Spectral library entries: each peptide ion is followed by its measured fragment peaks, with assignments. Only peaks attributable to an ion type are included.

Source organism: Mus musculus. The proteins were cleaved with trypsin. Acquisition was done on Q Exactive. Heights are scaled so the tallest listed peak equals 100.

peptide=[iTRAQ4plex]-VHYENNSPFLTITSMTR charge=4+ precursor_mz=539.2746
102.055 / 4 [immonium E]
110.071 / 11 [immonium H]
120.081 / 39 [immonium F]
136.076 / 46 [immonium Y]
145.109 / 10 [cleaved tag]
158.092 / 7 [y1-NH3]
175.119 / 26 [y1]
187.144 / 21 [internal LT-CO]
197.128 / 8 [internal LT-H2O]
215.139 / 9 [internal LT]
217.134 / 24 [internal PF-CO]
245.128 / 13 [internal PF]
259.140 / 15 [y2-NH3]
276.166 / 7 [y2]
337.175 / 7 [b4^2+]
381.236 / 17 [b2]
390.184 / 7 [y3-NH3]
394.196 / 17 [b5^2+]
407.207 / 13 [y3]
442.705 / 9 [b6-NH3^2+]
451.218 / 34 [b6^2+]
477.214 / 16 [y4-NH3]
485.729 / 67 [b7-H2O^2+]
494.239 / 45 [y4]
494.734 / 43 [b7^2+]
534.258 / 10 [b8-H2O^2+]
534.750 / 10 [b8-NH3^2+]
543.261 / 14 [b8^2+]
544.303 / 7 [b3]
577.276 / 6 [y5-H2O]
595.287 / 100 [y5]
616.794 / 8 [b9^2+]
673.343 / 13 [b4]
690.363 / 4 [y6-H2O]
708.372 / 32 [y6]
787.388 / 15 [b5]
791.409 / 4 [y7-H2O]
809.419 / 31 [y7]
901.432 / 13 [b6]
904.493 / 4 [y8-H2O]
922.502 / 5 [y8]
970.449 / 24 [b7-H2O]
988.461 / 22 [b7]
1232.584 / 4 [b9]
Conf.: 99%

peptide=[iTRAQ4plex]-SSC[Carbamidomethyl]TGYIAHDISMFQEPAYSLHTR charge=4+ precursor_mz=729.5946
101.071 / 10 [immonium Q]
102.055 / 7 [immonium E]
104.053 / 4 [immonium M]
110.071 / 24 [immonium H]
120.081 / 48 [immonium F]
136.076 / 33 [immonium Y]
141.102 / 12 [internal PA-CO]
145.109 / 9 [cleaved tag]
169.097 / 16 [internal PA]
175.119 / 22 [y1]
181.108 / 3 [internal AH-CO]
209.103 / 5 [internal AH]
232.140 / 6 [b1]
240.098 / 4 [internal QE-H2O]
253.093 / 12 [internal HD]
258.108 / 5 [internal QE]
276.134 / 7 [internal FQ]
276.166 / 8 [y2]
324.130 / 10 [internal AHD]
338.182 / 4 [internal SLH]
366.177 / 4 [internal HDI]
388.705 / 4 [y6^2+]
396.199 / 8 [y3-NH3]
413.225 / 11 [y3]
419.192 / 3 [internal PAYS]
437.212 / 4 [internal IAHD]
472.750 / 7 [y8^2+]
479.205 / 3 [b3]
526.309 / 11 [y4]
561.262 / 13 [b9^2+]
596.318 / 3 [y5-NH3]
613.341 / 32 [y5]
618.775 / 100 [b10^2+]
637.274 / 17 [b5]
669.338 / 3 [internal PAYSLH]
675.317 / 27 [b11^2+]
709.828 / 74 [b12-H2O^2+]
718.833 / 42 [b12^2+]
772.342 / 14 [a6]
775.350 / 17 [b13-H2O^2+]
776.407 / 39 [y6]
784.353 / 11 [b13^2+]
800.336 / 37 [b6]
847.441 / 33 [y7]
857.887 / 4 [b14^2+]
913.421 / 27 [b7]
927.469 / 6 [y8-NH3]
944.495 / 91 [y8]
984.457 / 32 [b8]
986.446 / 3 [b16^2+]
1055.527 / 5 [y9-H2O]
1073.536 / 12 [y9]
1201.599 / 4 [y10]
1236.546 / 4 [b10]
Conf.: 99%

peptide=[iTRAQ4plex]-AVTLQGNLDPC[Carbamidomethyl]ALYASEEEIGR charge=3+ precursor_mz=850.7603
133.043 / 10 [immonium C(cam)]
136.076 / 53 [immonium Y]
145.109 / 40 [cleaved tag]
158.092 / 24 [y1-NH3]
172.071 / 12 [internal GN]
175.119 / 63 [y1]
215.114 / 13 [y2-NH3]
216.146 / 27 [b1]
217.082 / 13 [internal SE]
230.096 / 43 [internal PC[Carbamidomethyl]-CO]
232.140 / 35 [y2]
258.091 / 74 [internal PC[Carbamidomethyl]]
287.219 / 10 [a2]
315.215 / 46 [b2]
326.171 / 23 [internal LDP]
329.128 / 76 [internal PC[Carbamidomethyl]A]
345.158 / 10 [internal C[Carbamidomethyl]AL]
345.224 / 42 [y3]
346.123 / 13 [internal SEE]
398.252 / 80 [b3-H2O]
416.263 / 85 [b3]
442.211 / 17 [internal PC[Carbamidomethyl]AL]
474.268 / 32 [y4]
475.167 / 11 [internal SEEE]
501.351 / 18 [a4]
511.336 / 49 [b4-H2O]
529.347 / 68 [b4]
603.311 / 42 [y5]
657.406 / 79 [b5]
714.427 / 32 [b6]
732.352 / 18 [y6]
800.477 / 13 [a7]
811.445 / 10 [b7-NH3]
819.385 / 69 [y7]
828.471 / 54 [b7]
890.422 / 98 [y8]
941.554 / 33 [b8]
1039.556 / 21 [b9-NH3]
1053.486 / 100 [y9]
1056.582 / 98 [b9]
1166.570 / 37 [y10]
1237.606 / 31 [y11]
1397.634 / 13 [y12]
1494.689 / 34 [y13]
Conf.: 99%